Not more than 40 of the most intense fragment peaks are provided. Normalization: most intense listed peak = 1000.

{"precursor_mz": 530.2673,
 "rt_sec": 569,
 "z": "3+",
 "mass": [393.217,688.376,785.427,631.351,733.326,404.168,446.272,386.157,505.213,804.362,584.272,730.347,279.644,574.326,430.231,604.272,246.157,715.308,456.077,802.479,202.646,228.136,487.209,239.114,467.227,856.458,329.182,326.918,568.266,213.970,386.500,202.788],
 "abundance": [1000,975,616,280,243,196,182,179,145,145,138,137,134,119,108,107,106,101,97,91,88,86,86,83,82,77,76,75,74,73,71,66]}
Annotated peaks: 246.157 (y2) | 446.272 (y3) | 574.326 (y4) | 631.351 (y5) | 688.376 (y6) | 785.427 (y7) | 393.217 (y7++) | 856.458 (y8) | 404.168 (b3) | 505.213 (b4) | 733.326 (b6) | 804.362 (b7) | 386.157 (b3-H2O) | 487.209 (b4-H2O) | 715.308 (b6-H2O) | 239.114 (a2) | 329.182 (internal-QK(lac)) | 467.227 (internal-HTVE)
Assignment: EHHTVEAPGGQK(lac)AR
Posterior probability: 90%
Lower-ranked matches: none found
Modified residues: lactylation on K12 | Bonds covered: 9 of 13 | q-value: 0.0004 | Taxon: Homo sapiens | Observed mass: 1587.780 Da

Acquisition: Material from Homo sapiens was analysed. Recorded for this sample: strain: HepG2; material: cells; health: hepatoblastoma; genotype: SIRT1 knockout; extract: lysine lactylation peptide enrichment (pan anti-Kla). The protease here was trypsin. Acquisition details: instrument Q Exactive HF, fragmentation HCD.